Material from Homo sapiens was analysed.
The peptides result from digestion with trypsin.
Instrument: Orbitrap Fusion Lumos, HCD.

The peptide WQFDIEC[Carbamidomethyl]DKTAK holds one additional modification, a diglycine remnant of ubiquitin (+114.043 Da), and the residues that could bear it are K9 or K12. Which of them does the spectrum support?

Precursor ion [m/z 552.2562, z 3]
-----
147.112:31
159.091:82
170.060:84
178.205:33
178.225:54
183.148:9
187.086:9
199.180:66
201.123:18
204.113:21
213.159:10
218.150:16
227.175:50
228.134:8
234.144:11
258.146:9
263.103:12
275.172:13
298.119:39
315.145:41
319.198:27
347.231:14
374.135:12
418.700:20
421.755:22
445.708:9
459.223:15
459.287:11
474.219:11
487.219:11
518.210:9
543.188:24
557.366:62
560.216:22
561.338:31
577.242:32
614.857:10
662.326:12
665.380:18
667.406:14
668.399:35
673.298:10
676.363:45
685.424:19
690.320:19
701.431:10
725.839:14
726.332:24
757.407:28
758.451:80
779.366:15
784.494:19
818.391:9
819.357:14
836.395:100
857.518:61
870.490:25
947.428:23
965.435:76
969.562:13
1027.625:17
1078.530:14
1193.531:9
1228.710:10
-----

It sits on K9: WQFDIEC[Carbamidomethyl]DK[GG]TAK. Placement on K9 fits y1+ at 147.112, y2+ at 218.150 and y3+ at 319.198; placement on K12 does not.

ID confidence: 99%
Assigned peaks: 147.112 is y1+, 218.150 is y2+, 319.198 is y3+, 561.338 is y4+, 676.363 is y5+, 836.395 is y6+, 418.700 is y6++, 965.435 is y7+, 1078.530 is y8+, 315.145 is b2+, 577.242 is b4+, 690.320 is b5+, 819.357 is b6+, 201.123 is y2-NH3+, 818.391 is y6-H2O+, 947.428 is y7-H2O+, 474.219 is y7-H2O++, 725.839 is y11-H2O++, 726.332 is y11-NH3++, 298.119 is b2-NH3+, 560.216 is b4-NH3+, 673.298 is b5-NH3+, 662.326 is a5+, 263.103 is internal FD, 459.223 is internal DK[GG]T, 159.091 is Imm-W